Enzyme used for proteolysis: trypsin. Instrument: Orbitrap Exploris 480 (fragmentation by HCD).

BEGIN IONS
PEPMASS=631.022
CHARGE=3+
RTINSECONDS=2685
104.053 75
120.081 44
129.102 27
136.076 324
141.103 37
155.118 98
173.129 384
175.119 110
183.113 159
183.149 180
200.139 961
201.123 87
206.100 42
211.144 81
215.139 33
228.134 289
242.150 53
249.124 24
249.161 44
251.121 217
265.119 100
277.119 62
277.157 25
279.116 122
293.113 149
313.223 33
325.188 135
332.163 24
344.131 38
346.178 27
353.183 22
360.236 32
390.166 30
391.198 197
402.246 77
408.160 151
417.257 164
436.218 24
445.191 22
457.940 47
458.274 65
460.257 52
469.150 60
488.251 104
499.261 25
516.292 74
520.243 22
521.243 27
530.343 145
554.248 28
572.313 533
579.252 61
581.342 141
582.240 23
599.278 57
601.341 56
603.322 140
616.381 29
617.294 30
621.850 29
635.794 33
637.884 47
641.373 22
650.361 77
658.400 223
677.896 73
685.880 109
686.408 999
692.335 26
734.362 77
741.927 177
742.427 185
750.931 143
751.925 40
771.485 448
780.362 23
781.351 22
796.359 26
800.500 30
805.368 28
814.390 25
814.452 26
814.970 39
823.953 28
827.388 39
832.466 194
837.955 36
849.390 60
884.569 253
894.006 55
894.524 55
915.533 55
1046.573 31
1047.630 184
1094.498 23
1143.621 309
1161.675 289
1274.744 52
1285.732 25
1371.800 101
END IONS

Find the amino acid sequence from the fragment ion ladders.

A precursor at m/z 631.022 with charge 3+ means a neutral mass of 1890.044 Da.

y ions, from the C-terminus, starting at water plus a proton (19.018):
y1 175.119: +156.101 = R
y3 360.236: +185.117 = possibly G + K (order not shown)
y4 417.257: +57.021 = G
y5 530.343: +113.086 = L/I
y6 658.400: +128.057 = Q
y7 771.485: +113.085 = L/I
y8 884.569: +113.084 = L/I
y9 1047.630: +163.061 = Y
y10 1161.675: +114.045 = N
y12 1371.800: +210.125 = possibly L/I + P (order not shown)
Subtracting the last y ion from MH+: 519.25 = an unresolved gap

With a proton (1.007) as the starting point, the b ladder from the N-terminus reads:
b2 228.134: +227.127 = possibly A + R, or L/I + N, or Q + V (order not shown)
b3 391.198: +163.064 = Y
b4 520.243: +129.045 = E
b5 617.294: +97.051 = P

Across the two ladders, b 617.294 to the complement of y 1161.675: 113.09 = L/I

These steps get as far as [227.127]YEPLNYLLQLG[185.117]R, leaving the gaps open. Read L as L or I.

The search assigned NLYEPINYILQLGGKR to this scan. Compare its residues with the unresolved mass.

227.127 = NL (calculated 227.127)
185.117 = GK (calculated 185.116)
The peptide's calculated mass is 1890.036 Da.

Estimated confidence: 99%
Fragment ions: immonium Y = 136.076, y1 = 175.119, int. PI-CO = 183.149, a2 = 200.139, int. PI = 211.144, b2 = 228.134, int. LQ = 242.150, int. LY-CO = 249.161, int. YE-CO = 265.119, int. LY = 277.157, int. YE = 293.113, int. PIN = 325.188, y3 = 360.236, int. YEP = 390.166, b3 = 391.198, y4 = 417.257, int. PINY = 488.251, b4 = 520.243, y5 = 530.343, y10^2+ = 581.342, b5-H2O = 599.278, b5 = 617.294, y11^2+ = 637.884, y6-NH3 = 641.373, y6 = 658.400, y12-NH3^2+ = 677.896, y12^2+ = 686.408, y13-H2O^2+ = 741.927, y13-H2O^2+ iso1 = 742.427, y13^2+ = 750.931, y7 = 771.485, y14-NH3^2+ = 823.953, b7-NH3 = 827.388, y14^2+ = 832.466, y8 = 884.569, y9 = 1047.630, y10 = 1161.675, y12 = 1371.800